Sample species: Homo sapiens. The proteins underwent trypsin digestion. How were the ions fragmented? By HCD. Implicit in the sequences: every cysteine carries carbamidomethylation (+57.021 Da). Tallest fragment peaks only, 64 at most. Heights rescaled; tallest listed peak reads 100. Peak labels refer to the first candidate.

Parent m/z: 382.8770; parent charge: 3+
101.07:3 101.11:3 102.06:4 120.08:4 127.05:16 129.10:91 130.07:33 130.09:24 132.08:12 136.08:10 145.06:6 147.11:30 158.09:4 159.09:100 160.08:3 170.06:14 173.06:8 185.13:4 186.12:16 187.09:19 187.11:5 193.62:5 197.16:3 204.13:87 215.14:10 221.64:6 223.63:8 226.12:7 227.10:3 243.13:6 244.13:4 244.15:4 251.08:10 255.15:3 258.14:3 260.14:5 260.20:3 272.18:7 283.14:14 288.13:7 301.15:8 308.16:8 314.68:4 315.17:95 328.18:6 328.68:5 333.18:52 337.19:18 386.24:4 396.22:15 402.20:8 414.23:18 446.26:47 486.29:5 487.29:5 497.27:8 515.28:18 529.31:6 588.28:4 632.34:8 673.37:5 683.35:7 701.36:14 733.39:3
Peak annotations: W immonium = 159.09, y3-H2O = 315.17, y1-H2O = 129.10, y2 = 204.13, y3 = 333.18, y4 = 446.26, y1 = 147.11, y1-NH3 = 130.09, b4 = 414.23, b5 = 515.28, y2-H2O = 186.12, b4-H2O = 396.22, b6 = 701.36, b3-H2O = 283.14, internal-IT = 215.14, y5 = 632.34, y5-NH3^2 = 308.16, b3 = 301.15, y4^2 = 223.63, b5-H2O = 497.27, b2 = 173.06, internal-TW = 288.13, b6-H2O = 683.35, a2 = 145.06, internal-IE = 243.13, internal-KITW = 529.31, internal-TW-CO = 260.14, y2-NH3 = 187.11, a5 = 487.29, a6 = 673.37, internal-DK = 244.13, a4 = 386.24, y3-H2O^2 = 158.09, E immonium = 102.06, y6 = 733.39, K immonium = 101.11, b5^2 = 258.14
Assignment: GDKITWIEGK 99%
Chemical formula: C52H83N13O16
Error: +1.0 ppm
Bonds covered: 8 of 9
Observed mass: 1145.609 Da
Residues whose order the peaks leave open: G1-D2